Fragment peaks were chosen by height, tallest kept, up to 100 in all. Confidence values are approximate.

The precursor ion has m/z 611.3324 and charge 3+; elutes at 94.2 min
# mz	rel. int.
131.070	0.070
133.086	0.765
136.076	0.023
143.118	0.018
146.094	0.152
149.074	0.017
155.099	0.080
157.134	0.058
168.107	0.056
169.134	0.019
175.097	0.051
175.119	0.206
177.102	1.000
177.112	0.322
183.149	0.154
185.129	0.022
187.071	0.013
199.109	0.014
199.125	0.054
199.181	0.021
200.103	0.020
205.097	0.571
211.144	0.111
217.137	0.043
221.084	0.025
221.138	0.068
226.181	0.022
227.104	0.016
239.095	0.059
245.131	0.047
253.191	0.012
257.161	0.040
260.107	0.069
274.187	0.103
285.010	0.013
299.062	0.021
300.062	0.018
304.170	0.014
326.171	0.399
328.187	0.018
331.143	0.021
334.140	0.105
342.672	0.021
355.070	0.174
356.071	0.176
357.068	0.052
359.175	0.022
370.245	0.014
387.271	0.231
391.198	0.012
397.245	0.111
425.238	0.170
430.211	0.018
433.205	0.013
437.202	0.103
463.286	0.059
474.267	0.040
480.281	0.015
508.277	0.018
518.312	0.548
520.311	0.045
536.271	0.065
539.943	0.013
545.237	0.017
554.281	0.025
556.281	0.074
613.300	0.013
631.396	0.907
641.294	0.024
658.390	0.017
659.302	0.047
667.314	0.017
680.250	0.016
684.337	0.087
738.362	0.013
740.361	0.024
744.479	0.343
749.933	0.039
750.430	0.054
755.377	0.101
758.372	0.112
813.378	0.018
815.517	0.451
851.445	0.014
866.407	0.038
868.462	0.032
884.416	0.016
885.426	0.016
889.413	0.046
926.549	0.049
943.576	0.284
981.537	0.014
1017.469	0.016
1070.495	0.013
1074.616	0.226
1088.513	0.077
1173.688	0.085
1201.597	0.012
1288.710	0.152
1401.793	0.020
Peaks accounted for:
int. AI-CO 157.134
y1 175.119
a2 177.102
int. PL-CO 183.149
int. AI 185.129
int. EP-CO 199.109
int. QA 200.103
b2 205.097
int. PL 211.144
int. LM-CO 217.137
int. EP 227.104
int. LM 245.131
y2-NH3 257.161
int. MQ 260.107
y2 274.187
int. PLD 326.171
int. LDV 328.187
int. MQA 331.143
b3 334.140
int. VMQ 359.175
y3-NH3 370.245
y3 387.271
int. PLDV 425.238
int. VMQA 430.211
y4 518.312
int. PLDVM 556.281
y5 631.396
b6-H2O 641.294
b6 659.302
int. PLDVMQ 684.337
b7-H2O 740.361
y6 744.479
y13^2 749.933
y13^2 13C 750.430
b7 758.372
y7 815.517
b8 889.413
y8-NH3 926.549
y8 943.576
b9 1017.469
b10-H2O 1070.495
y9 1074.616
b10 1088.513
y10 1173.688
b11 1201.597
y11 1288.710
y12 1401.793
Ranking:
- GFEPLDVMQAILMLVR, very high, 99%
Modifications: none; Molecular formula: C83H138N20O22S2; Theoretical neutral mass: 1830.9736 Da; Error: +1.0 ppm; Matched intensity: 69%; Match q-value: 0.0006; Organism: Cupriavidus necator; Termini: one end was not made by the enzyme; Residues the ladder does not order: G1-F2

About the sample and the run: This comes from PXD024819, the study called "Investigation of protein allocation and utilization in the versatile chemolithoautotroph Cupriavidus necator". Organism(s): Cupriavidus necator H16. Conditions of this sample: strain: H16 (DSM 428); genome: GCA_000009285.2; material: whole cells; setting: chemostat steady state; medium: minimal medium, ammonium limitation (fructose carbon source); dilution rate: 0.25 per hour. Peptides were produced with trypsin as the protease. Precursors were fragmented using HCD; instrument: Q Exactive HF.